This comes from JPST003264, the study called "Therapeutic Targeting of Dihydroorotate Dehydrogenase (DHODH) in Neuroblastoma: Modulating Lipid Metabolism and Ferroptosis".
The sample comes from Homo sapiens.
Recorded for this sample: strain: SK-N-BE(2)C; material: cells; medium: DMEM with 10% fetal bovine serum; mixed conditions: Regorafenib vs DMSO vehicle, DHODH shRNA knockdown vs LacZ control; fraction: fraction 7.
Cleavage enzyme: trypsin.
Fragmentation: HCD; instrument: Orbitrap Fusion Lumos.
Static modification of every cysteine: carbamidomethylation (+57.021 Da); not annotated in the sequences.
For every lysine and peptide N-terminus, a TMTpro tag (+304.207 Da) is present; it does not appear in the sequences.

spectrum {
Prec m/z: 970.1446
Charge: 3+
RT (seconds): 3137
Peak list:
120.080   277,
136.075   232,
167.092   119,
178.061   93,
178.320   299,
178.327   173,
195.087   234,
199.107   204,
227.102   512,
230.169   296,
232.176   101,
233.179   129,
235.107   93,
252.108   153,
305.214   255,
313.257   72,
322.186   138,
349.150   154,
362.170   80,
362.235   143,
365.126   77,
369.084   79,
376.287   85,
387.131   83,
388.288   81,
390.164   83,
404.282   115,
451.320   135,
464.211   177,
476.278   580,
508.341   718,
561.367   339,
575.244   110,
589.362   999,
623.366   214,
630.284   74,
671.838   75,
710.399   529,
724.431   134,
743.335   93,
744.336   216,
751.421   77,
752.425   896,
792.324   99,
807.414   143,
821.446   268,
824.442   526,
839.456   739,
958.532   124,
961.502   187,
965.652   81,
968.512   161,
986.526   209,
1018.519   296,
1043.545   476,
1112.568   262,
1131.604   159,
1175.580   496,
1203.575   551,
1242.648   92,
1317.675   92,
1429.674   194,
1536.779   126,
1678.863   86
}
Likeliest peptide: GNLYSFGCPEYGQLGHNSDGK
Assignment confidence: very high
Modified residues: only the fixed ones
Theoretical neutral mass: 2907.4107 Da
Precursor error: +0.4 ppm
Intensity explained: 79%
Protein match: Protein RCC2 (RCC2, Q9P258)
Position in protein: 273-293
Marked peaks: b3 (589.362); b4 (752.425); b5 (839.456); y2 (508.341); b2 (476.278); b8 (1203.575); y4 (710.399); y5 (824.442); int(PE) (227.102); a8 (1175.580); b7 (1043.545); a3 (561.367); y7 (1018.519); F immonium (120.080); b5-18 (821.446); cleaved tag (305.214); int(GH) (195.087); Y immonium (136.075); y3 (623.366); b6 (986.526); int(PE-28) (199.107); b10 (1429.674); y6 (961.502); b6-18 (968.512); y8 (1131.604); int(YGQ) (349.150); int(HN) (252.108); b1 (362.235); y5-17 (807.414); y1 (451.320); a4 (724.431); a6 (958.532); int(GH-28) (167.092); int(PEYGQ) (575.244); int(SF) (235.107); y9-17 (1242.648); int(PEY) (390.164); int(CPE) (387.131); int(FGC) (365.126)